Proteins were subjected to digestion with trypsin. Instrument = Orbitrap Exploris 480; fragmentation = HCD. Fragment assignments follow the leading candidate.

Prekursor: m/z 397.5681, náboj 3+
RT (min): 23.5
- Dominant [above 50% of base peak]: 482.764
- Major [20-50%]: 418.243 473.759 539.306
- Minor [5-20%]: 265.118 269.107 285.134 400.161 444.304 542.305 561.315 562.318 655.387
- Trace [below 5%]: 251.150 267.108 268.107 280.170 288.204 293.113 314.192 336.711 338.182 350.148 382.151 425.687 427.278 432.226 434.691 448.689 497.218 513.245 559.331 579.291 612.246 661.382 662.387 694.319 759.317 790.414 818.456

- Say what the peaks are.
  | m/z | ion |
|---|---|
| 265.118 | int(EY-CO) |
| 280.170 | y4++ |
| 293.113 | int(EY) |
| 314.192 | y2-NH3 |
| 336.711 | y5++ |
| 418.243 | y6++ |
| 427.278 | y3-NH3 |
| 444.304 | y3 |
| 473.759 | y7-H2O++ |
| 482.764 | y7++ |
| 539.306 | y8++ |
| 542.305 | y4-NH3 |
| 559.331 | y4 |
| 655.387 | y5-NH3 |
| 818.456 | y6-NH3 |

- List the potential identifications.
  LIEYLDLRR [confident]

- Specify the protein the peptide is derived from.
  Type II/IV secretion system protein (MXAN_3107, Q1D7R3), residues 185 to 193.

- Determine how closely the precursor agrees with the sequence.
  Taking 397.5679 as the calculated m/z, the error equals +0.5 ppm.

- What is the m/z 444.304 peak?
  The peak at m/z 444.304 comes from y3, that is, the last 3 residues (LRR), charge 1+.

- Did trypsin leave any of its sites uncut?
  1 found, after R8.